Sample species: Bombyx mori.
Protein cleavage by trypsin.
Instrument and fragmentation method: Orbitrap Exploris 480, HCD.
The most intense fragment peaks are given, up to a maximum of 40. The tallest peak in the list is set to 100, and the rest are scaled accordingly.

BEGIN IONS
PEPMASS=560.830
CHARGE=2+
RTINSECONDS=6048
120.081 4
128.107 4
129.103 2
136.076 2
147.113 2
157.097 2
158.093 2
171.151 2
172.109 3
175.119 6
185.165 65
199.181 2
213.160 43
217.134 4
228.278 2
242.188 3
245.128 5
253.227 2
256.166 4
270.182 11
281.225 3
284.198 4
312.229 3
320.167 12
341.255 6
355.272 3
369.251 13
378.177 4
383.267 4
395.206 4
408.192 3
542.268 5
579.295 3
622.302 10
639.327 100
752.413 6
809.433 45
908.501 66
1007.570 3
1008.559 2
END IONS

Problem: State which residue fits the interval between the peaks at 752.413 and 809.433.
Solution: A difference of 57.020 is observed; it matches glycine (G), residue mass 57.021.

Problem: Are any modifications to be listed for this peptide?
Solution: No, none to report.

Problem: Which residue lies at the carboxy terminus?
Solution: Residue: arginine (R).

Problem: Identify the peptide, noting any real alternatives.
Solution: LVVGIPFYGR
Confidence in the match: 99%

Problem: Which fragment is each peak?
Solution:
- 639.327: y5
- 908.501: y8
- 185.165: a2
- 809.433: y7
- 213.160: b2
- 369.251: b4
- 320.167: y5^2
- 270.182: int. VGI
- 622.302: y5-17
- 175.119: y1
- 341.255: a4
- 752.413: y6
- 245.128: int. PF
- 378.177: y3-17
- 256.166: int. VVG
- 120.081: imm. F
- 217.134: int. PF-28
- 395.206: y3
- 312.229: b3
- 1007.570: y9
- 408.192: int. PFY
- 158.093: y1-17
- 136.076: imm. Y
- 129.103: int. VG-28
- 157.097: int. VG

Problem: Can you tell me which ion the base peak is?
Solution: At m/z 639.327: y5, corresponding to the last 5 residues (PFYGR), charge 1+.

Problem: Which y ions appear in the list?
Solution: y1, y3, y5, y6, y7, y8 and y9.